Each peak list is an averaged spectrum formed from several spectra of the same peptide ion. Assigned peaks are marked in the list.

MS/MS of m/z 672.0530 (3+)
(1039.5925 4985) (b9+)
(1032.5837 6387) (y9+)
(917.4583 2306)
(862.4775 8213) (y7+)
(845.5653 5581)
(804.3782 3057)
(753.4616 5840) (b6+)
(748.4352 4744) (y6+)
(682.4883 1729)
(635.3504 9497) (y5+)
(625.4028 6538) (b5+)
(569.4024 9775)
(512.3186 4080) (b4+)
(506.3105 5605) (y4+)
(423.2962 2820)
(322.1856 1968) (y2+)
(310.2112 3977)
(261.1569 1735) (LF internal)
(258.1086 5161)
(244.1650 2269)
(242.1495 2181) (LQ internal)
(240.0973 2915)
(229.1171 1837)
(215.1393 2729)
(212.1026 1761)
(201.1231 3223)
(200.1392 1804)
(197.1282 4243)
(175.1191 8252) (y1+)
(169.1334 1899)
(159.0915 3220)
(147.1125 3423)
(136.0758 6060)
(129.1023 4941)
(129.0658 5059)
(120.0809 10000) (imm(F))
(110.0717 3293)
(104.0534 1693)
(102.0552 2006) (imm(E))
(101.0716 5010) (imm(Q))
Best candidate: LREILQTQGLNIEALFR
P(correct): 0.99
Matched intensity: 51%
Backbone bonds with an ion: 11 of 16
From protein: RNA polymerase sigma factor RpoS (rpoS, P13445)
Location: 313-329
Species: Escherichia coli
Order not fixed by the main ion series: L1-I4, T7-Q8, A14-L15

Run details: Sample: Escherichia coli. Ions fragmented via HCD.